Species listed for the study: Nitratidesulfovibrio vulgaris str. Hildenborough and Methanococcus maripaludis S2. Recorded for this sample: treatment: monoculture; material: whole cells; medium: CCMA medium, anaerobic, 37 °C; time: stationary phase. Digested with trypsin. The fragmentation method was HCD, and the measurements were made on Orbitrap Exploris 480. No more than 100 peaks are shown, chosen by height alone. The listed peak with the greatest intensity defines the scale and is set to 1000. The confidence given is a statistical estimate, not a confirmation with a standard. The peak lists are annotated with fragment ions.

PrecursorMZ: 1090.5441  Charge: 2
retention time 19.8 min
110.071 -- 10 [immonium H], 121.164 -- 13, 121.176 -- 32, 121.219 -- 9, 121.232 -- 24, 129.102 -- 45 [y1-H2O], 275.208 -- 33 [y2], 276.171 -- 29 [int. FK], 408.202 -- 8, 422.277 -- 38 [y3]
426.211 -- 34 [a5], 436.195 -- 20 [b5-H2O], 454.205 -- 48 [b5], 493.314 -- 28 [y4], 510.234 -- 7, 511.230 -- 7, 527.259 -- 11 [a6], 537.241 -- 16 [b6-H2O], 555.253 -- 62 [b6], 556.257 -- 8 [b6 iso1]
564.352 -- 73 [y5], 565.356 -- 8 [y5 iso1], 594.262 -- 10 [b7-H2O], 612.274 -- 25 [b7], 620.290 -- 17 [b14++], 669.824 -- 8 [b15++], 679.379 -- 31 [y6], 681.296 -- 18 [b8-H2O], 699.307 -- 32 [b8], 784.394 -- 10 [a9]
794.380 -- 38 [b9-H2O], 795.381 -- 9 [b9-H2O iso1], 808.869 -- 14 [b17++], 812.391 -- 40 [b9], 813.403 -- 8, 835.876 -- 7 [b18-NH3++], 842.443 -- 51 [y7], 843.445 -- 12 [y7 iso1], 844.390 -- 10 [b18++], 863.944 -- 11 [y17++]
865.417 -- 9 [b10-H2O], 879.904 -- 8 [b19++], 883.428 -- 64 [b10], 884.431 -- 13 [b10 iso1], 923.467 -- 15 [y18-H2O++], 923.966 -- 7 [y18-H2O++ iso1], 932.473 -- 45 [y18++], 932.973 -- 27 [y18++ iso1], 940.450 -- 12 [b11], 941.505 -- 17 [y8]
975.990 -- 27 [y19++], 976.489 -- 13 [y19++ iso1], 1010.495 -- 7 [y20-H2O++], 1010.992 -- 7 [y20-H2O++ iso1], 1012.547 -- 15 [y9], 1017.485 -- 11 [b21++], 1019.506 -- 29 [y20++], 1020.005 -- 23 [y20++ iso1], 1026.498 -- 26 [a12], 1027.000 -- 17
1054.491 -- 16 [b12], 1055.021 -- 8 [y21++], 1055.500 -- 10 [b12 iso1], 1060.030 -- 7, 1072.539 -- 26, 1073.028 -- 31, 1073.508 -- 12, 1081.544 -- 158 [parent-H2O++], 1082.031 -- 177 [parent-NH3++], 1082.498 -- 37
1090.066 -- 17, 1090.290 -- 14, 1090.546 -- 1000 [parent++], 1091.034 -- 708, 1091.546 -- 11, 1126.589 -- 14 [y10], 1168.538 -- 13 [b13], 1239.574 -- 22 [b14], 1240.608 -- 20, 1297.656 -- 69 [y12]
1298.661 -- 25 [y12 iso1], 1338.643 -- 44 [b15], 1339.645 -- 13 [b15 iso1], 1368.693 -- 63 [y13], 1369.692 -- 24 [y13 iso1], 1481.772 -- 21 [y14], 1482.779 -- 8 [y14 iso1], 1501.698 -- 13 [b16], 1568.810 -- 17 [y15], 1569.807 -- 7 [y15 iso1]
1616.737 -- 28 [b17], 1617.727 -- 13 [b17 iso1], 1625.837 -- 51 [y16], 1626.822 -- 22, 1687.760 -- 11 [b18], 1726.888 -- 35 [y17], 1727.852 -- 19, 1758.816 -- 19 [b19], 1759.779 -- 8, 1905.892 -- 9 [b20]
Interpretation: AASSHTGSLAGNNAVYDAAFKK
Chance of being right: 0.99
Theoretical neutral mass: 2179.0658 Da; Error: +3.6 ppm; Source protein: acetate--CoA ligase (ADP-forming) (acd, Q6M0L7); Organism: Methanococcus maripaludis